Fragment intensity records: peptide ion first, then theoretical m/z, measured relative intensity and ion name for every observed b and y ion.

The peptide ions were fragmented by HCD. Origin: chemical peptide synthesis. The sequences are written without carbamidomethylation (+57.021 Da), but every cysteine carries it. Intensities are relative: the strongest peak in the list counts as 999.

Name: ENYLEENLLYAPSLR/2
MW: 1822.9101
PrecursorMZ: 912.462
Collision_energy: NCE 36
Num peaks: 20
175.12 303 y1
244.09 951 b2
288.20 55 y2
375.24 54 y3
407.16 397 b3
472.29 999 y4
520.24 68 b4
543.32 779 y5
649.28 47 b5
706.39 809 y6
778.33 21 b6
819.47 689 y7
892.37 13 b7
932.56 289 y8
1005.45 32 b8
1046.60 410 y9
1175.64 470 y10
1304.68 521 y11
1417.77 229 y12
1580.83 51 y13

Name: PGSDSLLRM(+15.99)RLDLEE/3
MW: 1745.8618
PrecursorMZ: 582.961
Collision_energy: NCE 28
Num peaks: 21
148.06 183 y1
155.08 147 b2
242.11 30 b3
277.10 20 y2
357.14 97 b4
390.19 26 y3
413.72 14 b8++
539.27 9 y8++
557.26 12 b6
565.29 17 b10++
595.81 12 y9++
621.83 10 b11++
652.36 8 y10++
670.34 9 b7
679.35 99 b12++
695.87 163 y11++
735.89 26 b13++
753.39 69 y12++
796.90 294 y13++
800.41 141 b14++
825.41 999 y14++

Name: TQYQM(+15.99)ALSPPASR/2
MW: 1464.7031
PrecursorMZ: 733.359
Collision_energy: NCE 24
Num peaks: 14
175.12 135 y1
230.11 425 b2
393.18 140 b3
430.24 53 y4
527.29 999 y5
537.27 66 y10++
614.33 648 y6
618.81 219 y11++
739.31 80 b6
798.45 205 y8
852.39 268 b7
939.42 248 b8
945.48 167 y9
1236.60 181 y11

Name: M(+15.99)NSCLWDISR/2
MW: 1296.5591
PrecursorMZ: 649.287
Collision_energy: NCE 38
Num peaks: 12
175.12 326 y1
262.09 493 b2
262.15 357 y2
349.12 248 b3
375.24 866 y3
490.26 620 y4
509.15 19 b4
676.34 999 y5
789.43 595 y6
949.46 593 y7
1036.49 589 y8
1150.53 189 y9

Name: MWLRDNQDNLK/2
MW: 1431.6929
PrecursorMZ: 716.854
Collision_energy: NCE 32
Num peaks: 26
147.11 764 y1
260.20 442 y2
318.13 431 b2
374.24 400 y3
408.69 25 b6++
431.21 42 b3
472.72 56 b7++
489.27 102 y4
530.24 265 b8++
558.29 52 y9++
587.26 101 b9++
587.31 82 b4
617.33 31 y5
643.80 143 b10++
651.33 132 y10++
702.34 272 b5
731.37 131 y6
816.38 132 b6
846.40 97 y7
944.44 190 b7
1002.50 43 y8
1059.47 999 b8
1115.58 120 y9
1173.51 868 b9
1286.59 393 b10
1301.66 30 y10

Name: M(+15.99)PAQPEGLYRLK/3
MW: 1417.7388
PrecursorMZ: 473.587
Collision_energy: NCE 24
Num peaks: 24
147.11 87 y1
245.10 161 b2
260.20 17 y2
290.18 80 y4++
316.13 78 b3
346.73 83 y5++
375.24 366 y6++
416.30 64 y3
439.76 23 y7++
444.19 596 b4
488.28 999 y8++
541.24 79 b5
552.31 145 y9++
579.36 582 y4
580.28 19 b10++
587.83 419 y10++
636.36 984 y11++
670.29 75 b6
692.45 106 y5
727.31 202 b7
749.47 770 y6
840.39 14 b8
878.51 80 y7
975.56 260 y8